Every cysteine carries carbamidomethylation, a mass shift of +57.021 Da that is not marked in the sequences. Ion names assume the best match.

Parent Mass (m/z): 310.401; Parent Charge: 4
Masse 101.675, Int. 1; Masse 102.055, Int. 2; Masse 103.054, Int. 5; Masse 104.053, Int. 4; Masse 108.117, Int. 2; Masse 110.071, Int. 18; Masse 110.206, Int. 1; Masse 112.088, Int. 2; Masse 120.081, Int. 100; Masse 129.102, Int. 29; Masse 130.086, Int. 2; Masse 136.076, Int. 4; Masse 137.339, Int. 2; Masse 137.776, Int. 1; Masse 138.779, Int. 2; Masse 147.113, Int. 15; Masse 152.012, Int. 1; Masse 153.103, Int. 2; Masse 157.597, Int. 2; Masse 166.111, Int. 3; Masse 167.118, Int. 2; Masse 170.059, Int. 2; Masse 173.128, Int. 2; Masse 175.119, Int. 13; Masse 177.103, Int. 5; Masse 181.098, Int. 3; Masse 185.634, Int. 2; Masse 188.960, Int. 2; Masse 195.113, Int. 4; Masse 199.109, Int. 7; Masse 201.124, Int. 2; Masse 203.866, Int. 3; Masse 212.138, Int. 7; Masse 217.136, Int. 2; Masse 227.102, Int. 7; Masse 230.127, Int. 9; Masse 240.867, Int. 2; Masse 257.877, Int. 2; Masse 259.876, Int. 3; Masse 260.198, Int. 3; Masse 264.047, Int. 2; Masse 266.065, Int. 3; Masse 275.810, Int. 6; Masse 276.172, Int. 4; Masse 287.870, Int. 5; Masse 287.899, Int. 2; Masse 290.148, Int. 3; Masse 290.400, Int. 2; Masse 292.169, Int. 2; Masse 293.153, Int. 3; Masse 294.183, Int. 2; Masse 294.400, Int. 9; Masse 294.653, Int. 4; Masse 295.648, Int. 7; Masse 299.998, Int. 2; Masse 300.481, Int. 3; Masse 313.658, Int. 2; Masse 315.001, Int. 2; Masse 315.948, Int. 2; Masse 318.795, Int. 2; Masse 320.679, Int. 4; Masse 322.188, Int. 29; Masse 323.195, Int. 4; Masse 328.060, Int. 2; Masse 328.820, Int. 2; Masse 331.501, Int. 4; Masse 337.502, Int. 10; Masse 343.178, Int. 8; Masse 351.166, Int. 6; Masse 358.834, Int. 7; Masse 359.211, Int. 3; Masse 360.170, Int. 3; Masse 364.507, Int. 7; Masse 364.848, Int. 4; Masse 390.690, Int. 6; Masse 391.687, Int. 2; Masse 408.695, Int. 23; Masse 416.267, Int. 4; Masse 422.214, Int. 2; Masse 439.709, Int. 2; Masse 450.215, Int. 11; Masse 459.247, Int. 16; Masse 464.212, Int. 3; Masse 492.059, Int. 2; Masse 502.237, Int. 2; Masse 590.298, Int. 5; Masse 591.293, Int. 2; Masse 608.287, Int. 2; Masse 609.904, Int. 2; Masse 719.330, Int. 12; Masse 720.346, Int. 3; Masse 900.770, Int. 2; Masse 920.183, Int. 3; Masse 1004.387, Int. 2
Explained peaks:
y1 +R: 175.119
y2 +F: 322.188
y3 +H: 459.247
y3 2+: 230.127
y4 2+ +M: 295.648
y5 +E: 719.330
y5 2+: 360.170
y6 2+ +P: 408.695
y8 3+ +KM(ox): 364.507
b2 +FK: 276.172
y5-H2O 2+: 351.166
b3-CH4SO: 359.211
prec-CH4SO 4+: 294.400
PE-CO internal: 199.109
PE internal: 227.102
KM(ox)PE internal: 502.237
imm(E): 102.055
imm(M): 104.053
imm(H): 110.071
imm(R-NH3): 112.088
imm(F): 120.081
prec-CH4SO 4+ iso1: 294.653
Peptide call: FKM(ox)PEMHFR, confident, 99%
Modified residues: oxidation on M3
Calculated monoisotopic mass: 1237.5736 Da
Bonds covered: 8 of 8
Protein match: Neuroblast differentiation-associated protein AHNAK (AHNAK, Q09666)
Species: Homo sapiens

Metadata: Biological source: Homo sapiens. The protease here was trypsin. Precursors were fragmented using HCD.